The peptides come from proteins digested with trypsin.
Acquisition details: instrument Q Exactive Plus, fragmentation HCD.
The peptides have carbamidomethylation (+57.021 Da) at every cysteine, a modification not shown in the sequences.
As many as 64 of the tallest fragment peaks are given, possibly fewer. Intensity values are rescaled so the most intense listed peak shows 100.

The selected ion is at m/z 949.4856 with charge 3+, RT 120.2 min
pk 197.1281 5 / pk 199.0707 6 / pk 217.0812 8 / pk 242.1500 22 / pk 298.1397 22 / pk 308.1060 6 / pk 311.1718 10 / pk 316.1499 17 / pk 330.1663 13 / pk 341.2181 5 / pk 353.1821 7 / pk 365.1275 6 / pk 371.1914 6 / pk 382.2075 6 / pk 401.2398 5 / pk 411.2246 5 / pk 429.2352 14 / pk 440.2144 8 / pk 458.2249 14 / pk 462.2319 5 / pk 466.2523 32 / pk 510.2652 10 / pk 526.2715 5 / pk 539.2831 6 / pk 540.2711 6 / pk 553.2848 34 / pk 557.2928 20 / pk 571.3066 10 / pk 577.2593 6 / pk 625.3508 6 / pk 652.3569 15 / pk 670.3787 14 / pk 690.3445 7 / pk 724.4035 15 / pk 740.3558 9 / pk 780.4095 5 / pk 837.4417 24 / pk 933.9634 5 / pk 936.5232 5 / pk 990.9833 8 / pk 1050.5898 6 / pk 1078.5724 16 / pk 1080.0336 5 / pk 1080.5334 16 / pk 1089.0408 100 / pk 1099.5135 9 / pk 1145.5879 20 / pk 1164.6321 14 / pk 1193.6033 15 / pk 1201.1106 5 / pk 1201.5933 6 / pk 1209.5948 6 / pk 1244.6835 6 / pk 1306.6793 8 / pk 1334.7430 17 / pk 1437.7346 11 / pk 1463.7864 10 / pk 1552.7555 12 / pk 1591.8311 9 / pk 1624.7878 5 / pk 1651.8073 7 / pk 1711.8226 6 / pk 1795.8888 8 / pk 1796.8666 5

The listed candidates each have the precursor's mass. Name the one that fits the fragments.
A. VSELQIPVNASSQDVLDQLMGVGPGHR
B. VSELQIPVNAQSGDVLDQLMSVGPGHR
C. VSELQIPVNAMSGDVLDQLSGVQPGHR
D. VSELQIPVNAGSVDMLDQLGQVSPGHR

D

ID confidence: 99%
Assigned peaks: 1089.0408 y21++; 553.2848 y5; 466.2523 y4; 837.4417 y8; 242.1500 int. LQ; 298.1397 b3-H2O; 1145.5879 y22++; 557.2928 b5; 316.1499 b3; 1078.5724 y10; 1080.5334 y21-NH3++; 652.3569 y6; 1193.6033 y11; 670.3787 b6; 429.2352 b4; 458.2249 int. SELQ; 330.1663 int. SEL; 1552.7555 y14; 1437.7346 y13; 311.1718 int. PVN; 1795.8888 y17; 1306.6793 y12; 990.9833 y19++; 217.0812 int. SE; 353.1821 int. ELQ-H2O; 1651.8073 y15; 540.2711 b5-NH3; 371.1914 int. ELQ; 539.2831 b5-H2O; 382.2075 int. PVNA; 199.0707 int. SE-H2O; 197.1281 int. PV; 1201.1106 y23-NH3++; 780.4095 y7; 1080.0336 y21-H2O++; 933.9634 y18++; 411.2246 b4-H2O; 401.2398 a4
Probable second peptide in the scan: FCGAEGLNNVITLSTFR [z=2] - 308.1060 b2; 365.1275 b3; 510.2652 y4; 724.4035 y6; 1050.5898 y9; 1164.6321 y10; 1334.7430 y12; 1463.7864 y13